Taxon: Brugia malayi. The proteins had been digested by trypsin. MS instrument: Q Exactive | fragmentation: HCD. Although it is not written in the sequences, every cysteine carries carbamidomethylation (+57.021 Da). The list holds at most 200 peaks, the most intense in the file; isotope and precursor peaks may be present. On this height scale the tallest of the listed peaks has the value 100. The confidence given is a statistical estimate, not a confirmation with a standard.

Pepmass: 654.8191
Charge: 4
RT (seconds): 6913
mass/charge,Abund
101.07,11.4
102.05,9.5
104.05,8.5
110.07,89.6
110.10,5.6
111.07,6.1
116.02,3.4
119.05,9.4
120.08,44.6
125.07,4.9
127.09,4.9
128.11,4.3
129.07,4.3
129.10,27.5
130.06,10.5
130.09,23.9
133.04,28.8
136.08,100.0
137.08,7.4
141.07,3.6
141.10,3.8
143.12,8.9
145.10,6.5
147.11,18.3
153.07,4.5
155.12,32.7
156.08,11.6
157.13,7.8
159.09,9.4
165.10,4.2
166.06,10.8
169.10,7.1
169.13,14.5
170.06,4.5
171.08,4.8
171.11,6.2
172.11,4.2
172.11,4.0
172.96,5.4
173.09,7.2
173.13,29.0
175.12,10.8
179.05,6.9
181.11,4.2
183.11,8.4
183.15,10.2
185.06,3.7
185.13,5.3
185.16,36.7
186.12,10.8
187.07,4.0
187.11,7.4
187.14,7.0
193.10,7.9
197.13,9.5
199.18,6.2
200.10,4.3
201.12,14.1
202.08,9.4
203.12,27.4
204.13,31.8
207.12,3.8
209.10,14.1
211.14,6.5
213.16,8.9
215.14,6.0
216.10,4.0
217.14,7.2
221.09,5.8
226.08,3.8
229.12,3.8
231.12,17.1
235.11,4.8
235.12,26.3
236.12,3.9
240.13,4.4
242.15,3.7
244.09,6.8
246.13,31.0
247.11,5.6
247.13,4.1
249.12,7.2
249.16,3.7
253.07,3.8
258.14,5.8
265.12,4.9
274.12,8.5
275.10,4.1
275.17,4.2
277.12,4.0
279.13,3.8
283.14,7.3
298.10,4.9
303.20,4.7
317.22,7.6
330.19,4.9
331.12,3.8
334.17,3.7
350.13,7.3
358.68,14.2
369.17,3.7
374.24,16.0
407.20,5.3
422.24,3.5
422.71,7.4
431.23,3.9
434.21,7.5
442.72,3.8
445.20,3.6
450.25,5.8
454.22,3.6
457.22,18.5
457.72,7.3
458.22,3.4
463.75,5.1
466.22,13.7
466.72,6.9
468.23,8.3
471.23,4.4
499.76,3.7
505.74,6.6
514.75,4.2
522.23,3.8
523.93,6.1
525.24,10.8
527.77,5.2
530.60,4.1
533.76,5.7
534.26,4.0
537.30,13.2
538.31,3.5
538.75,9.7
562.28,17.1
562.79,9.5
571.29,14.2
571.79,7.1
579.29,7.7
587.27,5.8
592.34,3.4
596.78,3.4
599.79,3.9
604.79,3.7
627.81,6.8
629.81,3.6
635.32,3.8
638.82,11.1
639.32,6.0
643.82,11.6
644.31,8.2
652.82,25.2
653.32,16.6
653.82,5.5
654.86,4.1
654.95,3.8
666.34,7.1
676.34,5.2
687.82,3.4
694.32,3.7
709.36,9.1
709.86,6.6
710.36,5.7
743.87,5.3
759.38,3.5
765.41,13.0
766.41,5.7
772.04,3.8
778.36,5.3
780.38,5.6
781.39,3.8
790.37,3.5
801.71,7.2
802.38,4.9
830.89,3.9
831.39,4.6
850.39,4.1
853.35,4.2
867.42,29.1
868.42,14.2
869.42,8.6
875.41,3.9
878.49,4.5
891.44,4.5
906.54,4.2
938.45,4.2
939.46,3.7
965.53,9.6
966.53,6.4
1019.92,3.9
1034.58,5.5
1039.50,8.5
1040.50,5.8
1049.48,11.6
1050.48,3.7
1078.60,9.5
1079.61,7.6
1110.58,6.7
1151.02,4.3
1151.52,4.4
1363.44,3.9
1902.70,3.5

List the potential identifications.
{"IPHAQLEHAGSYICTASNEYGIGK": 0.98}

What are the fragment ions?
imm Q = 101.07 | imm E = 102.05 | imm H = 110.07 | imm H iso1 = 111.07 | y1-H2O = 129.10 | y1-NH3 = 130.09 | imm C(cam) = 133.04 | imm Y = 136.08 | imm Y iso1 = 137.08 | y1 = 147.11 | a2 = 183.15 | y2-H2O = 186.12 | y2-NH3 = 187.11 | y2 = 204.13 | b2 = 211.14 | internal AGS = 216.10 | y3 = 317.22 | b3-H2O = 330.19 | internal SNE = 331.12 | internal YGI = 334.17 | internal EYG = 350.13 | y4 = 374.24 | y8++ = 434.21 | internal HAQL = 450.25 | b8++ = 463.75 | b10++ = 527.77 | y5 = 537.30 | y5 iso1 = 538.31 | b11-H2O++ = 562.28 | b11-H2O++ iso1 = 562.79 | b11++ = 571.29 | b11++ iso1 = 571.79 | b12-H2O++ = 643.82 | b12-H2O++ iso1 = 644.31 | b12++ = 652.82 | b12++ iso1 = 653.32 | b12++ iso2 = 653.82 | y6 = 666.34 | internal PHAQLE = 676.34 | b13++ = 709.36 | b13++ iso1 = 709.86 | b13++ iso2 = 710.36 | y7 = 780.38 | y7 iso1 = 781.39 | b15-H2O++ = 830.89 | b15-NH3++ = 831.39 | y8-NH3 = 850.39 | y8 = 867.42 | y8 iso1 = 868.42 | b16++ = 875.41 | y9 = 938.45 | y10 = 1039.50 | y10 iso1 = 1040.50

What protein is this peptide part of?
UNC-52/Perlecan, putative (Bm8494, A0A4E9FES7), residues 1285 to 1308; number of other genes with the same peptide: 1.

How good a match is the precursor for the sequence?
Theory gives m/z 654.8182; the error is then +1.3 ppm.

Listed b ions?
b2, b8, b10, b11, b12, b13 and b16.

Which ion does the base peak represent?
m/z 136.08 is imm Y: the immonium ion of tyrosine.